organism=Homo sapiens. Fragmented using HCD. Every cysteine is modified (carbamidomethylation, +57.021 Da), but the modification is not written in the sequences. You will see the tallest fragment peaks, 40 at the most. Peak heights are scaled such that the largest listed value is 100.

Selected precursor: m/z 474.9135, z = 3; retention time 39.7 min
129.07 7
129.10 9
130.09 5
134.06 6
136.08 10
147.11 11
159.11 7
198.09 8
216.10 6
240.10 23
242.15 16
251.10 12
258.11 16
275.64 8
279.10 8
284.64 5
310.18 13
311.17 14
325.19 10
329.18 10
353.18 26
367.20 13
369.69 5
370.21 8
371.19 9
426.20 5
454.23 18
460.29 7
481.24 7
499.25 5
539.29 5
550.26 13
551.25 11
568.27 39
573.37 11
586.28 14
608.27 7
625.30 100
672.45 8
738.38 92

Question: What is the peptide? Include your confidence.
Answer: EQLQSVLGNSGYK (prob. 99%)

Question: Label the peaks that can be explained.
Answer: 129.10 y1-H2O+; 130.09 y1-NH3+; 136.08 immonium Y; 147.11 y1+; 198.09 internal QS-H2O; 216.10 internal QS; 240.10 b2-H2O+; 242.15 internal QL; 258.11 b2+; 275.64 y5-H2O++; 284.64 y5++; 310.18 y2+; 311.17 internal LQS-H2O; 329.18 internal LQS; 353.18 b3-H2O+; 367.20 y3+; 369.69 y7++; 370.21 internal QLQ; 371.19 b3+; 454.23 y4+; 481.24 b4-H2O+; 499.25 b4+; 550.26 y5-H2O+; 551.25 y5-NH3+; 568.27 y5+; 586.28 b5+; 608.27 y6-NH3+; 625.30 y6+; 738.38 y7+

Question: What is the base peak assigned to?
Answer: The ion observed at m/z 625.30 is y6+. It represents the last 6 residues (GNSGYK), charge 1+.